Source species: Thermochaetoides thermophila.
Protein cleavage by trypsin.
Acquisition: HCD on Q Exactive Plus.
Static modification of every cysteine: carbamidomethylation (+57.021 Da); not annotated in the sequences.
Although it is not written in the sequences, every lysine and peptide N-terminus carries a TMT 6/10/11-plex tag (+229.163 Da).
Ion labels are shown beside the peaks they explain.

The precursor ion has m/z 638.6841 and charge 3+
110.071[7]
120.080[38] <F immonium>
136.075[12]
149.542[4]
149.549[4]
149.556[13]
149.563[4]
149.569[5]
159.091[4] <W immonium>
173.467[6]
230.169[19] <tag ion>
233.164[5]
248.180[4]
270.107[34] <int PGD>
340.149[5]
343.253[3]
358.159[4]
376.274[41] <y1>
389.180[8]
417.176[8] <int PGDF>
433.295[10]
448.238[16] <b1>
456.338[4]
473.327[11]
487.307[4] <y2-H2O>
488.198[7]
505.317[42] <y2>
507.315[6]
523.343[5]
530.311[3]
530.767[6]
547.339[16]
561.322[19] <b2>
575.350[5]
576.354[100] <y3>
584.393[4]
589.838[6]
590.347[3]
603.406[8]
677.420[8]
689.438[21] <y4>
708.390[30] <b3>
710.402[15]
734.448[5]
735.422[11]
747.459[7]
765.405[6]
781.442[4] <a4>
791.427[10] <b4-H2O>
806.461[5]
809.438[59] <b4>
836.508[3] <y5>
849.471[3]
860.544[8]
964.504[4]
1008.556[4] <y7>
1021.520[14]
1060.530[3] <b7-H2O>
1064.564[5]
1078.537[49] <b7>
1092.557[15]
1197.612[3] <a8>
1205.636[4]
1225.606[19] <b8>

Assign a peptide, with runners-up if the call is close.
W[Dioxidation]LFTPGDFIAEK (0.90)